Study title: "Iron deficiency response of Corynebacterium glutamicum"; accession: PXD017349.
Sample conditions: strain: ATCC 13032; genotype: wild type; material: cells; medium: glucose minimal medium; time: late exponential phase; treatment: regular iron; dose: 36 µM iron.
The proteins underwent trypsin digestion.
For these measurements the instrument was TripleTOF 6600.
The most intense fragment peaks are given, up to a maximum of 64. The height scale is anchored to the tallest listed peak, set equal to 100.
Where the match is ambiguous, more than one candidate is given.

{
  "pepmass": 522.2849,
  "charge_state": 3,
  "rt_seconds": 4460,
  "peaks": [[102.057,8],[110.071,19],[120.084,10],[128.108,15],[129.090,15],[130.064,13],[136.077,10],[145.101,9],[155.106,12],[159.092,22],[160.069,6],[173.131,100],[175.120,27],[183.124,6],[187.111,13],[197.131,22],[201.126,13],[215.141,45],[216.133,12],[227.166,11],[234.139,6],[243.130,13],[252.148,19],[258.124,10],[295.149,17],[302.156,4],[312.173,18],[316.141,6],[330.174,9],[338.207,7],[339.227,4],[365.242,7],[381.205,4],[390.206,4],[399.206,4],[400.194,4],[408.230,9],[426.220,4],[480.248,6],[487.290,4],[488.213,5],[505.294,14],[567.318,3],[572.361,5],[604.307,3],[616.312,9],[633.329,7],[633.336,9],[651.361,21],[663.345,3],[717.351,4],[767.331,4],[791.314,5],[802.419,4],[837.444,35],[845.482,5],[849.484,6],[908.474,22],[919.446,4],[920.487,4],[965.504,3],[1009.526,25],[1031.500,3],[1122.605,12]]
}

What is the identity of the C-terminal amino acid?
Residue: arginine (R).

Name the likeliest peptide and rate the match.
* TVEILTAWEPLHR	secure

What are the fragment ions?
175.12 y1
312.17 y2
651.36 y5
837.44 y6
908.47 y7
1009.53 y8
1122.61 y9
201.13 b2
295.15 y2-NH3
408.23 y3-NH3
505.29 y4-NH3
633.34 y5-H2O
173.13 a2
197.13 int(LT-H2O)
215.14 int(LT)
258.12 int(AW)
488.21 int(TAWE)
110.07 imm. H
159.09 imm. W

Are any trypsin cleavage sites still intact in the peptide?
It has none.